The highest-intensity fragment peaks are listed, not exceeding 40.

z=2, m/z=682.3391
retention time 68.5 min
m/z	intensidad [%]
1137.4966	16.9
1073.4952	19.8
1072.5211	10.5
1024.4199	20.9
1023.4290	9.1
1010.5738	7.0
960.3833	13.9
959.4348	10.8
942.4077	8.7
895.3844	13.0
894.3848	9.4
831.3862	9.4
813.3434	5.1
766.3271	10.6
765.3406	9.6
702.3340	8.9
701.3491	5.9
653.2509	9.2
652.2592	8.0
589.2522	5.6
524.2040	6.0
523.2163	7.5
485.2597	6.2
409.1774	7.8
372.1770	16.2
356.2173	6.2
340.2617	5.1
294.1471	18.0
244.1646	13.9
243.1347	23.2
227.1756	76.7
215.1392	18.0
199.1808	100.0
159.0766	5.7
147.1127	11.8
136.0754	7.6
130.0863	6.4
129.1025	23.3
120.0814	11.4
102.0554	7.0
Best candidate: LLIEELEDN(+0.98)M(+15.99)K
Confidence in the match: 99%
Mods: deamidation on N9 and oxidation on M10
Monoisotopic mass: 1362.6588 Da
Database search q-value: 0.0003
Measured neutral mass: 1362.664 Da
Fragment matches: {"Imm-E": 102.0554, "y1-H2O": 129.1025, "y1-NH3": 130.0863, "y1": 147.1127, "a2": 199.1808, "int. IE-CO": 215.1392, "b2": 227.1756, "int. IE": 243.1347, "y2": 294.1471, "b3": 340.2617, "int. LIE": 356.2173, "int. IEE": 372.1770, "y3": 409.1774, "int. LIEE": 485.2597, "y4": 524.2040, "y5-CH4SO": 589.2522, "y5": 653.2509, "y6-CH4SO": 702.3340, "y6": 766.3271, "y7": 895.3844, "y8": 1024.4199, "y9": 1137.4966}

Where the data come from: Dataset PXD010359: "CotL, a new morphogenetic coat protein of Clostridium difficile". Derived from Clostridioides difficile 630. Peptides were generated by digestion with trypsin. The measurements used Q Exactive HF as the mass spectrometer and HCD for fragmentation.